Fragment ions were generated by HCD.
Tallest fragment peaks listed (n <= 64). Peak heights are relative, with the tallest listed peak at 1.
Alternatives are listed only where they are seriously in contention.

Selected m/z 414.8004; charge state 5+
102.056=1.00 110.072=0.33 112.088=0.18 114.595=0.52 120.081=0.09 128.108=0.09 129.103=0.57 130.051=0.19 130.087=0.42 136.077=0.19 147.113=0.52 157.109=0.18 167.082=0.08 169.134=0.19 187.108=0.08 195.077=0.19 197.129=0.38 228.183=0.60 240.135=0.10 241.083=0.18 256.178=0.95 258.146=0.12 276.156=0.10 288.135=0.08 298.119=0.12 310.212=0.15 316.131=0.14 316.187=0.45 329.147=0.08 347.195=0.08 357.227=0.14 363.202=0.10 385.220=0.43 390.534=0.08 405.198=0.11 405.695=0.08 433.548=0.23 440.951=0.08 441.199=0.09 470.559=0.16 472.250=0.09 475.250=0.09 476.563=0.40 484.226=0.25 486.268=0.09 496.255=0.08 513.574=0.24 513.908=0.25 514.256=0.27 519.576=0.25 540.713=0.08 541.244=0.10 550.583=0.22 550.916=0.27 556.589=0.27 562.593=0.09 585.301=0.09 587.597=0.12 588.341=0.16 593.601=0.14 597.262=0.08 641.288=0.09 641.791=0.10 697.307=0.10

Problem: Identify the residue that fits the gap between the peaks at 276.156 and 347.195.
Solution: Here the gap is 71.039, a match for alanine (A) with its residue mass of 71.037.

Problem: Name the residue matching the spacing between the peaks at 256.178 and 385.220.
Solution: A difference of 129.042 is observed; it matches glutamate (E), residue mass 129.043.

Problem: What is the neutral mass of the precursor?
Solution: 2068.966 Da; that is (m/z − 1.00728) times 5.

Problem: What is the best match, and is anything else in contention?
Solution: RVEEEEERC[Carbamidomethyl]QHLQAEK, secure

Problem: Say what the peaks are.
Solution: {"Imm-E": 102.056, "Imm-H": 110.072, "Imm-R-NH3": 112.088, "y1-H2O": 129.103, "y1-NH3": 130.087, "y1": 147.113, "a2": 228.183, "b2": 256.178, "y2-H2O": 258.146, "y2": 276.156, "QAE internal": 329.147, "y3": 347.195, "a3": 357.227, "y6++": 363.202, "b3": 385.220, "y9+++": 390.534, "y10+++": 433.548, "y4": 475.250, "y11+++": 476.563, "b4-H2O": 496.255, "y12+++": 519.576, "y13+++": 562.593, "y9++": 585.301, "y5": 588.341}

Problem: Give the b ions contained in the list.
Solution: b2 and b3.

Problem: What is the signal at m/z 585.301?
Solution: The peak at m/z 585.301 is the ion y9++, which here means the last 9 residues (RCQHLQAEK), charge 2+.

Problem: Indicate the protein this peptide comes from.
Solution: Myosin-9 (MYH9, P35579), residues 923 to 938.